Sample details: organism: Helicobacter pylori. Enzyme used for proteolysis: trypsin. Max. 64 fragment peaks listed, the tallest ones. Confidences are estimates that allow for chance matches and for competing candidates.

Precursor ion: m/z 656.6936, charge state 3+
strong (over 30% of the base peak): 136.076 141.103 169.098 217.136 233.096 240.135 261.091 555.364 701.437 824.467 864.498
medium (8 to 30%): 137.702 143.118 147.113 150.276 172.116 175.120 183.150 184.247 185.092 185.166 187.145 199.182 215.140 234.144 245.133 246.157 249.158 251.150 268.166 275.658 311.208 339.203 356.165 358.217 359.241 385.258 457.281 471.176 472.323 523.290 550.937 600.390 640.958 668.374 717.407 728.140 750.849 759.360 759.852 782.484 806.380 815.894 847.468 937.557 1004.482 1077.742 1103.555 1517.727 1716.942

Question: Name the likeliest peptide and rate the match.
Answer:
- MILVLDFGSQYTQLIAR (99%)

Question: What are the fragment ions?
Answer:
| m/z | ion |
|---|---|
| 175.120 | y1 |
| 246.157 | y2 |
| 359.241 | y3 |
| 472.323 | y4 |
| 600.390 | y5 |
| 701.437 | y6 |
| 864.498 | y7 |
| 245.133 | b2 |
| 358.217 | b3 |
| 457.281 | b4 |
| 847.468 | y7-NH3 |
| 217.136 | a2 |
| 136.076 | imm Y |

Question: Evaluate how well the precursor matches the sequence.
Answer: Theory gives m/z 656.6923; the error is then +2.0 ppm.

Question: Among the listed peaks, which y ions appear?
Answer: y1, y2, y3, y4, y5, y6 and y7.

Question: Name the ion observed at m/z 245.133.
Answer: That's b2 at m/z 245.133, in other words the first 2 residues (MI), charge 1+.